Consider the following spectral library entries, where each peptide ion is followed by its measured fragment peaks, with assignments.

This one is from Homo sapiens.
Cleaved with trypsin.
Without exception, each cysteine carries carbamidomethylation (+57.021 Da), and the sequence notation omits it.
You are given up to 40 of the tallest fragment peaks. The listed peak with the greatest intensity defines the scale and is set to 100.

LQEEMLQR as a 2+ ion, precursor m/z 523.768
208.095; 1,
225.120; 2 b2-NH3,
241.079; 2,
242.148; 4 b2,
286.149; 4 y2-NH3,
303.175; 5 y2,
352.112; 2,
354.162; 1 b3-NH3,
369.140; 1 int QEE-H2O,
370.123; 5,
371.191; 3 b3,
372.121; 1 int EEM-H2O,
387.150; 2 int QEE,
390.130; 3 int EEM,
399.233; 3 y3-NH3,
407.156; 1,
416.259; 14 y3,
425.164; 2,
449.216; 2,
457.211; 1,
500.178; 2,
500.234; 1 b4,
501.160; 1,
502.219; 1,
530.275; 2 y4-NH3,
547.301; 27 y4,
613.265; 1 b5-H2O,
631.273; 1 b5,
658.336; 4 y5-H2O,
659.322; 2 y5-NH3,
676.342; 36 y5,
787.371; 11 y6-H2O,
805.386; 100 y6,
897.426; 2,
898.399; 2,
915.431; 24 y7-H2O,
916.419; 22 y7-NH3,
933.438; 1,
933.443; 13 y7,
1011.491; 3
ID confidence: confident

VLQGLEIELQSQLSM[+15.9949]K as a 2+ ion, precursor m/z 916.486
303.114; 15,
303.124; 17,
381.177; 53 y3,
428.217; 12,
483.331; 14,
494.259; 13 y4,
511.323; 36 b5,
543.204; 16,
610.388; 30,
610.400; 22,
622.316; 15 y5,
640.360; 82 b6,
709.350; 80 y6,
715.851; 19,
716.385; 39,
753.443; 28 b7,
773.428; 14,
783.414; 15,
792.411; 12,
810.412; 32 y14 2+,
822.370; 15,
837.414; 37 y7,
868.895; 16,
882.484; 20 b8,
886.488; 16 y8-CH4SO,
918.412; 20,
950.492; 31 y8,
952.498; 13,
995.563; 13 b9,
997.574; 13,
1079.524; 79 y9,
1124.638; 17,
1192.632; 20,
1193.623; 25 b11-NH3,
1321.682; 45 b12-NH3,
1431.753; 65,
1813.971; 30,
1828.899; 27,
1830.966; 100,
1833.910; 50
ID confidence: confident